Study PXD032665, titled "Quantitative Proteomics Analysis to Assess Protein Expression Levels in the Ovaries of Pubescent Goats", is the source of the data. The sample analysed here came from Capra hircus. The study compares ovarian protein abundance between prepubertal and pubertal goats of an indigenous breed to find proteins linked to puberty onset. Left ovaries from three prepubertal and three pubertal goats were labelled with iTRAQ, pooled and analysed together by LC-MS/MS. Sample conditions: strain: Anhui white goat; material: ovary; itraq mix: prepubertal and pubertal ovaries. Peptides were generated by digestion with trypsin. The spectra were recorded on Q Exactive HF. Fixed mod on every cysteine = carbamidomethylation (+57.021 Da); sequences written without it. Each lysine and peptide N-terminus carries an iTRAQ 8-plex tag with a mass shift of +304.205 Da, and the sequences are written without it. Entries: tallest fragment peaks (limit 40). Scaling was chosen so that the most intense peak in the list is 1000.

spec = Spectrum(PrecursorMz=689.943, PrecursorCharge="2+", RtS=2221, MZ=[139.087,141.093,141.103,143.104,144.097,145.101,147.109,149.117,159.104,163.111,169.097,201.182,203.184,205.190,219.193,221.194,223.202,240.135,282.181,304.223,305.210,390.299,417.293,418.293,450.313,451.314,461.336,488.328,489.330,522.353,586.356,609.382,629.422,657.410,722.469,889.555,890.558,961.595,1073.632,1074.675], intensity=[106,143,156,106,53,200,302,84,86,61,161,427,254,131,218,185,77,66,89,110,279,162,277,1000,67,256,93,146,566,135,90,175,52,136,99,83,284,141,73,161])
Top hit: LAPALSAK
Estimated confidence: very strong
Lower-ranked matches: nothing close
Modified residues: only the fixed ones | Share of listed intensity explained: 48% | Bond coverage: 6 of 7 | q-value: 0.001 | Protein's organism: Capra hircus | Order taken from the database: P3-A4
Annotation: 451.31 = y1 | 522.35 = y2 | 609.38 = y3 | 722.47 = y4 | 890.56 = y6 | 961.60 = y7 | 418.29 = b1 | 489.33 = b2 | 657.41 = b4 | 390.30 = a1 | 461.34 = a2 | 629.42 = a4 | 240.14 = int APA | 282.18 = int PAL | 305.21 = cleaved tag